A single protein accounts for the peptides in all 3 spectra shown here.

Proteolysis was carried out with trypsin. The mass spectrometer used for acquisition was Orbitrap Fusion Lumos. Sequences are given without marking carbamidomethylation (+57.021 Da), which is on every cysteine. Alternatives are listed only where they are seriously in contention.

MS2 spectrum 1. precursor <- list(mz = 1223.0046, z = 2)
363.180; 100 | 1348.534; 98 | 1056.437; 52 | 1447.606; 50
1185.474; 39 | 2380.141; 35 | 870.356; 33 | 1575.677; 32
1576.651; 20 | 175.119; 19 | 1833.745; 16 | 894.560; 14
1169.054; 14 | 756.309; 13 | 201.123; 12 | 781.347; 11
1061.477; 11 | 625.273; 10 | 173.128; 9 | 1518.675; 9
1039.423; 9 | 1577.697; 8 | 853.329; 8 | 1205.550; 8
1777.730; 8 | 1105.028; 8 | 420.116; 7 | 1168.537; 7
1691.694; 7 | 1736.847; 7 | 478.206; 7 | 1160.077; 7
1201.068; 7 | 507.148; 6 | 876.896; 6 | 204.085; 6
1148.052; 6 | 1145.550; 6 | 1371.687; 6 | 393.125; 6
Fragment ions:
175.119,y1 +R
363.180,y3 +GM
478.206,y4 +D
625.273,y5 +F
756.309,y6 +M
870.356,y7 +N
1056.437,y8 +W
1185.474,y9 +E
1348.534,y10 +Y
1447.606,y11 +V
1575.677,y13 +GA
1777.730,y15 +SD
201.123,b2 +SL
853.329,y7-NH3
1039.423,y8-NH3
173.128,a2
420.116,internal-CGSD
Proposed peptides: {"SLYSCGSDGAVYEWNMFDGMR": 0.99}

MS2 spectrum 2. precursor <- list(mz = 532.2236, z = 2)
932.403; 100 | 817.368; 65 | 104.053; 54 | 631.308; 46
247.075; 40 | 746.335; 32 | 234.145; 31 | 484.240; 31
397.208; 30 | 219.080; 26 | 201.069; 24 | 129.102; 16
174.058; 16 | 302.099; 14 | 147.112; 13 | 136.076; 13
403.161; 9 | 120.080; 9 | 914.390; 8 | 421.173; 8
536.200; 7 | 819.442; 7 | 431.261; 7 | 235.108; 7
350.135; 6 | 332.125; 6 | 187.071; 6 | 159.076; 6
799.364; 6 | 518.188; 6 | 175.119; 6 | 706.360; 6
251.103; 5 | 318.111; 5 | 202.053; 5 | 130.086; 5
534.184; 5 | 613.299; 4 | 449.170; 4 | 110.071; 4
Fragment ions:
147.112,y1 +K
234.145,y2 +S
397.208,y3 +Y
484.240,y4 +S
631.308,y5 +F
746.335,y6 +D
817.368,y7 +A
932.403,y8 +D
247.075,b2 +MD
318.111,b3 +A
129.102,y1-H2O
130.086,y1-NH3
613.299,y5-H2O
799.364,y7-H2O
914.390,y8-H2O
219.080,a2
159.076,internal-DA-CO
187.071,internal-DA
235.108,internal-FS
251.103,internal-SY
302.099,internal-DAD
332.125,internal-DFS-H2O
350.135,internal-DFS
421.173,internal-ADFS
449.170,internal-DADF
104.053,Imm-M
120.080,Imm-F
136.076,Imm-Y
Proposed peptides: {"MDADFSYSK": 0.99}

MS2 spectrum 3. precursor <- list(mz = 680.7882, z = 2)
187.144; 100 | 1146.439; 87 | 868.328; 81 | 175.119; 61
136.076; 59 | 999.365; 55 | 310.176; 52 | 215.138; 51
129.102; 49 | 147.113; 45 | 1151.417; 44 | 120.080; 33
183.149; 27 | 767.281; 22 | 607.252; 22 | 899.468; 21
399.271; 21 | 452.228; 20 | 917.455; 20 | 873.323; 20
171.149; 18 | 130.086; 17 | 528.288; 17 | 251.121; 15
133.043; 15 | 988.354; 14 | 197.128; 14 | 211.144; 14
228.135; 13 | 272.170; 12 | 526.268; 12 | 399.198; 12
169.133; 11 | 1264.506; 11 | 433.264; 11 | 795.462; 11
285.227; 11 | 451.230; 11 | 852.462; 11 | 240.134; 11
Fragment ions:
175.119,y1 +R
607.252,y5
767.281,y6 +C
868.328,y7 +T
999.365,y8 +M
1146.439,y9 +F
215.138,b2 +TI
197.128,b2-H2O
187.144,a2
120.080,Imm-F
133.043,Imm-C(cam)
Proposed peptides: {"TIFMTCGEMDR": 0.99}

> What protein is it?
Autophagy-related protein 16 domain-containing protein (g.23178, A0A1B6H368, Cuerna arida).

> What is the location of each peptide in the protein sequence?
TIFMTCGEMDR (33-43), SLYSCGSDGAVYEWNMFDGMR (158-178), MDADFSYSK (309-317).

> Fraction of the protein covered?
The coverage comes to 41 of 467 residues, or 9%.